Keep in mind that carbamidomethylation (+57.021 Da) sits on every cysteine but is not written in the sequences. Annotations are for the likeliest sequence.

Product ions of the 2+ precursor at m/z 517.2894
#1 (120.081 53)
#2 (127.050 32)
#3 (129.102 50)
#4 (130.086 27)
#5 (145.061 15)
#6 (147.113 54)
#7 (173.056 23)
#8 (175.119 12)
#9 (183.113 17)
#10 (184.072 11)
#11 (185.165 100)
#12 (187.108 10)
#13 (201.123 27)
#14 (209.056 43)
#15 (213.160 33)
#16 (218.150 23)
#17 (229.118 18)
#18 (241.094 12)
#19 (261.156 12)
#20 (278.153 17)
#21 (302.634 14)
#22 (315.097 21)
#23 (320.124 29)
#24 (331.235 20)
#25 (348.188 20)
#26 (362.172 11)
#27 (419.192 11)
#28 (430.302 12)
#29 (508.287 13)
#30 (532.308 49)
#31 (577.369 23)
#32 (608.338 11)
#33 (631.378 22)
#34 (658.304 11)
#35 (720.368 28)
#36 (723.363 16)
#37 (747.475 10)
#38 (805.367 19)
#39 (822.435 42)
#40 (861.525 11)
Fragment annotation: y1 +K at 147.113 | y2 +A at 218.150 | y3 +L at 331.235 | y4 +V at 430.302 | y5 +F at 577.369 | y7 +GL at 747.475 | y9 +GG at 861.525 | b2 +GD at 173.056 | y1-H2O at 129.102 | y1-NH3 at 130.086 | y2-NH3 at 201.123 | a2 at 145.061 | p-H2O++ at 508.287 | immonium F at 120.081
Candidate: GDGGGLFVLAK
Posterior probability: 0.99
PTMs: none
Monoisotopic mass: 1032.5604 Da
Bond coverage: 7 of 10
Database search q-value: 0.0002
Source protein: Plastid lipid-associated protein/fibrillin conserved domain-containing protein (LOC100840444, I1I6H9)
Residues the ladder does not order: G1-D2, G5-L6

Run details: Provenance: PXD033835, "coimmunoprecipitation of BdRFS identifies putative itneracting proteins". Sampled organism(s): Brachypodium distachyon. Recorded for this sample: material: leaf; health: healthy; extract: co-immunoprecipitation eluate, in-gel trypsin digest. Proteolytic enzyme: trypsin. Note that the data were acquired on Q Exactive HF with HCD fragmentation.